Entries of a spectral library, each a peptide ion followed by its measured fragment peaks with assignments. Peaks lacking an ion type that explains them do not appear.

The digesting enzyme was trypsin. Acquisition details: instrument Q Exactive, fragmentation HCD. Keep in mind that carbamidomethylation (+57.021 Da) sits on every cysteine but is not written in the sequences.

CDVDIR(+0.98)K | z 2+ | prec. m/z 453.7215
(129.102,0.60) (y1-H2O) | (130.086,0.60) (y1-NH3) | (133.043,0.91) (a1) | (147.113,1.00) (y1) | (248.071,0.16) (a2) |
(276.065,0.83) (b2) | (287.171,0.35) (y2-NH3) | (304.199,0.16) (y2) | (330.127,0.21) (int DVD) | (375.133,0.27) (b3) |
(400.255,0.19) (y3-NH3) | (445.209,0.13) (p-NH3 2+) | (472.150,0.22) (b4-H2O) | (490.161,0.62) (b4) | (515.282,0.45) (y4-NH3) |
(532.307,0.27) (y4) | (614.352,0.37) (y5-NH3) | (631.376,0.15) (y5) | (729.374,0.37) (y6-NH3)
Estimated confidence: probable, 90%